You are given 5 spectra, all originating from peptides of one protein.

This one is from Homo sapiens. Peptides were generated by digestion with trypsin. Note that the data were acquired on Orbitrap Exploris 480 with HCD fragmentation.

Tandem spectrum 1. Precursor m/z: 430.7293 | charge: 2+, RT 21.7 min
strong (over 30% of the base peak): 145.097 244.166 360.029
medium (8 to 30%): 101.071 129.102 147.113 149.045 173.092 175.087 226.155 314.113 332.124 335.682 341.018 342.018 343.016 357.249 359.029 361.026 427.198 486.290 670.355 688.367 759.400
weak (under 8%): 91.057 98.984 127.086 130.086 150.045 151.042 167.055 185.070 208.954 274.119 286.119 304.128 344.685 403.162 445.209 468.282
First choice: TAW(+15.99)ELPK, 0.90
Identified fragments: y1-H2O 129.10, y1-NH3 130.09, a2 145.10, y1 147.11, b2 173.09, y2-H2O 226.16, y2 244.17, internal AW(+15.99) 274.12, internal W(+15.99)E-CO 304.13, internal W(+15.99)E-H2O 314.11, internal W(+15.99)E 332.12, y5-H2O^2+ 335.68, y5^2+ 344.69, y3 357.25, internal AW(+15.99)E 403.16, internal W(+15.99)EL-H2O 427.20, internal W(+15.99)EL 445.21, y4-H2O 468.28, y4 486.29, y5-H2O 670.36, y5 688.37, y6 759.40

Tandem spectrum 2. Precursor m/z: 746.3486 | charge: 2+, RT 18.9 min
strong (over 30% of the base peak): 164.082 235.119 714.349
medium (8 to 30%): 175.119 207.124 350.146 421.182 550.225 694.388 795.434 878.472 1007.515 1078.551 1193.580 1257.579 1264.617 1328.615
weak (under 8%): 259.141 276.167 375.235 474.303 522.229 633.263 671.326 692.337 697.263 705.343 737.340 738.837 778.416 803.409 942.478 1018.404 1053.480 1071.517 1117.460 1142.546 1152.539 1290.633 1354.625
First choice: (+26.02)-HADAEM(+15.99)TGYVVTR, 0.85; or another sequence or form, 0.15
Identified fragments: b1 164.08, y1 175.12, a2 207.12, b2 235.12, y2-NH3 259.14, y2 276.17, b3 350.15, y3 375.24, b4 421.18, y4 474.30, a5 522.23, b5 550.23, b6-CH4SO 633.26, y6 694.39, b6 697.26, parent-CH4SO^2+ 714.35, parent-H2O^2+ 737.34, y7-NH3 778.42, y7 795.43, y8-CH4SO 878.47, y8 942.48, y9-CH4SO 1007.52, y9 1071.52, y10-CH4SO 1078.55, b10 1117.46, y10 1142.55, y11-CH4SO 1193.58, y11 1257.58, y12-CH4SO 1264.62, y12 1328.62

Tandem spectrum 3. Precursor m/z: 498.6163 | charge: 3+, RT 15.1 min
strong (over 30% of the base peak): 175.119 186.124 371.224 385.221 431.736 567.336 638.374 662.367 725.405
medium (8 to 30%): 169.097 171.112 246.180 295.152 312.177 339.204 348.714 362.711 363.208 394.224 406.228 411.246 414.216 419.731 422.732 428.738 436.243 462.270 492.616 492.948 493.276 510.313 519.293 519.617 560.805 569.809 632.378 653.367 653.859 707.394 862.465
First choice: GLK(+57.02)YIHSAGVVHR, 0.85; or another sequence or form, 0.15
Identified fragments: b2 171.11, y1 175.12, y2-NH3 295.15, y2 312.18, b3-NH3 339.20, y7^2+ 363.21, b6^2+ 385.22, y3-NH3 394.22, y3 411.25, internal YIH 414.22, b7-H2O^2+ 419.73, y8-H2O^2+ 422.73, b7^2+ 428.74, y8^2+ 431.74, internal LK(+57.02)Y 462.27, parent-H2O^3+ 492.62, parent-H2O^3+ isotope 492.95, y4 510.31, b4 519.29, y10-H2O^2+ 560.81, y5 567.34, y10^2+ 569.81, b5 632.38, y6 638.37, y11-H2O^2+ 653.37, y11-NH3^2+ 653.86, y11^2+ 662.37, y7-H2O 707.39, y7 725.41, y8 862.47

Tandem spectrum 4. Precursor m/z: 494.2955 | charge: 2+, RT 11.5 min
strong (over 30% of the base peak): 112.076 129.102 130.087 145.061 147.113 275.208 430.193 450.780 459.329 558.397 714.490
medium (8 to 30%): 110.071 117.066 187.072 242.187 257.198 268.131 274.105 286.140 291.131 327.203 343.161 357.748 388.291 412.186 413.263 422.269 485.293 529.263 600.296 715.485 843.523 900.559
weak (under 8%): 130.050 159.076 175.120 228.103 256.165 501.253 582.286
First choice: SGEK(+27.99)VAIKK, 0.90
Identified fragments: a2 117.07, y1-H2O 129.10, y1-NH3 130.09, b2 145.06, y1 147.11, internal GE-CO 159.08, internal GE 187.07, internal IK 242.19, internal K(+27.99)V 256.17, y2-H2O 257.20, internal EK(+27.99)-H2O 268.13, b3 274.11, y2 275.21, internal EK(+27.99) 286.14, internal K(+27.99)VA 327.20, internal GEK(+27.99) 343.16, y6^2+ 357.75, y3 388.29, b4-H2O 412.19, y7-H2O^2+ 413.26, y7^2+ 422.27, b4 430.19, y8^2+ 450.78, y4 459.33, parent-H2O^2+ 485.29, b5 529.26, y5 558.40, b6-H2O 582.29, b6 600.30, y6 714.49, y7 843.52, y8 900.56

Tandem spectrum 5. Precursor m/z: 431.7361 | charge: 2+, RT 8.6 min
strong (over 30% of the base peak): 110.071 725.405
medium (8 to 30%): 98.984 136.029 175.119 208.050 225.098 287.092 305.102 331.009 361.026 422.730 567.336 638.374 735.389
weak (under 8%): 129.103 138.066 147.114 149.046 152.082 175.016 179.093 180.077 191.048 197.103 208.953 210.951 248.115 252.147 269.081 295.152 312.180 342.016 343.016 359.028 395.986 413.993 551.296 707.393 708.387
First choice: HSAGVVHR, 0.99
Identified fragments: immonium H 110.07, y1 175.12, a2 197.10, b2 225.10, y2-NH3 295.15, y2 312.18, parent-H2O^2+ 422.73, b6 551.30, y5 567.34, y6 638.37, y7-H2O 707.39, y7 725.41

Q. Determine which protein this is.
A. Mitogen-activated protein kinase 13 (MAPK13, O15264).

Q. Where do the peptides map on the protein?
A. TAWELPK (17-23), SGEKVAIKK (47-55), GLKYIHSAGVVHR (137-149), HSAGVVHR (142-149), HADAEMTGYVVTR (174-186).

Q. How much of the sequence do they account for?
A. Sequence coverage: 42/365 residues, 12%.